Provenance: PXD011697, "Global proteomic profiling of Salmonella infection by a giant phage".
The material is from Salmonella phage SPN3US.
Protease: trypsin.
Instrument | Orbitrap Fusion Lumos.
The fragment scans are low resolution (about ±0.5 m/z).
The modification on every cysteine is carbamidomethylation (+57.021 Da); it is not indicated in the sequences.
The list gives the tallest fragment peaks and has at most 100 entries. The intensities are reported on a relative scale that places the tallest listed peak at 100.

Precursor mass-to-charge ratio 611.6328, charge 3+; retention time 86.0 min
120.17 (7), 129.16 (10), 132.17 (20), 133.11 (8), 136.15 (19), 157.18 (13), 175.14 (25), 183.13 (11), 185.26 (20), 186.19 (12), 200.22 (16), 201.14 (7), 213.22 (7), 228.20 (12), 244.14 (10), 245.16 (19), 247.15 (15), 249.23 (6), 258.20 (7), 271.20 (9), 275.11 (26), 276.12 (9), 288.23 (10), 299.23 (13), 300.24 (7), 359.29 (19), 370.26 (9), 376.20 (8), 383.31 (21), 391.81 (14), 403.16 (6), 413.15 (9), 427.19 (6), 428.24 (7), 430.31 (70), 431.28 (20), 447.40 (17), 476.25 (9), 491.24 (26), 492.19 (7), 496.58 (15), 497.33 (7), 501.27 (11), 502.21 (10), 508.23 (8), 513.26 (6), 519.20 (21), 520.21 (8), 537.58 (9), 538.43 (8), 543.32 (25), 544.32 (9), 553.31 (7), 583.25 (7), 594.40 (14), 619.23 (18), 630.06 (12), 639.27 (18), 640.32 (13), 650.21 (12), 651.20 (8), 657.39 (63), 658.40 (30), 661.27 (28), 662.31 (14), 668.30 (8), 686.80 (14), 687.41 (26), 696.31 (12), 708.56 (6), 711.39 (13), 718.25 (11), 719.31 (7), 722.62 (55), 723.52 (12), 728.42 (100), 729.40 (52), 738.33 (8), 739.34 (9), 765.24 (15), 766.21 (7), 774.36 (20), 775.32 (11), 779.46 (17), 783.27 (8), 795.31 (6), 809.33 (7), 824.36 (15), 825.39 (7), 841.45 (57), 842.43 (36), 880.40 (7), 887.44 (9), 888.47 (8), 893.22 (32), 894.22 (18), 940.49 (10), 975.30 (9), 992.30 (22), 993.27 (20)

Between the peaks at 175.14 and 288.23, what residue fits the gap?
Taking the difference yields 113.09, in agreement with leucine or isoleucine (L/I), residue mass 113.08.

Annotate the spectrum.
y(1) (175.14) | y(2) (288.23) | y(3) (359.29) | y(4) (430.31) | y(5) (543.32) | y(6) (657.39) | y(7) (728.42) | y(8) (841.45) | y(9) (940.49) | b(2) (275.11) | b(4) (519.20) | b(5) (650.21) | b(6) (765.24) | b(7) (893.22) | b(8) (992.30) | b(8) 2+ (496.58) | b(9) 2+ (553.31) | y(2)-NH3 (271.20) | y(7)-NH3 (711.39) | y(4) iso1 (431.28) | b(4) iso1 (520.21) | y(5) iso1 (544.32) | y(6) iso1 (658.40) | y(7) iso1 (729.40) | b(6) iso1 (766.21) | y(8) iso1 (842.43) | b(7) iso1 (894.22)

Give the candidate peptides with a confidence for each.
1. NCPM[Oxidation]MDQVIANIAALR, probability 0.95